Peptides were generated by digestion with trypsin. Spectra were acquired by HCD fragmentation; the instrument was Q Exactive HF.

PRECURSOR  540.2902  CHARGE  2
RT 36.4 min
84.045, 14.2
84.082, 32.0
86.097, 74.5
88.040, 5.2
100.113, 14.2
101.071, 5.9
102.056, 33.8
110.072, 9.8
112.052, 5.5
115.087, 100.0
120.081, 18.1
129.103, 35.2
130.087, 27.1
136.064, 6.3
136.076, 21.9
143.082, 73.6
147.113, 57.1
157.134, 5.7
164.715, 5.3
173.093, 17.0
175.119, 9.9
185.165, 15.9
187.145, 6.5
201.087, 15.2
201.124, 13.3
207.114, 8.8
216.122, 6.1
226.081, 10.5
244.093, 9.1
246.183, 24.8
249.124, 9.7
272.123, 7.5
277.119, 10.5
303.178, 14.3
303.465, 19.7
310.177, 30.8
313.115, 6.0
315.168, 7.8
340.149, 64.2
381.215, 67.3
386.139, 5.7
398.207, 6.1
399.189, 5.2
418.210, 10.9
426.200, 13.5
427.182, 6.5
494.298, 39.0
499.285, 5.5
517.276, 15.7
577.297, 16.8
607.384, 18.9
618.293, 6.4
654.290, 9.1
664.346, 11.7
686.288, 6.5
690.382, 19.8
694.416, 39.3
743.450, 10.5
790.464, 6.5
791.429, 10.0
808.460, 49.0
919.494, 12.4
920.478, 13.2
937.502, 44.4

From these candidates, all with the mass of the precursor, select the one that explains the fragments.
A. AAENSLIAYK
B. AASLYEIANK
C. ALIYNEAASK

A. b and y ions matched: 10 for A, 3 for B and 1 for C.

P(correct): 0.99
Explained peaks: [(84.045, "immonium E-H2O"), (84.082, "immonium K-NH3"), (86.097, "immonium L/I"), (102.056, "immonium E"), (115.087, "a2+"), (129.103, "y1-H2O+"), (130.087, "y1-NH3+"), (136.076, "immonium Y"), (143.082, "b2+"), (147.113, "y1+"), (173.093, "internal-AE-CO"), (201.087, "internal-AE"), (201.124, "internal-SL"), (226.081, "internal-EN-H2O"), (244.093, "internal-EN"), (272.123, "b3+"), (310.177, "y2+"), (315.168, "internal-NSL"), (381.215, "y3+"), (494.298, "y4+"), (607.384, "y5+"), (694.416, "y6+"), (791.429, "y7-NH3+"), (808.460, "y7+"), (919.494, "y8-H2O+"), (920.478, "y8-NH3+"), (937.502, "y8+")]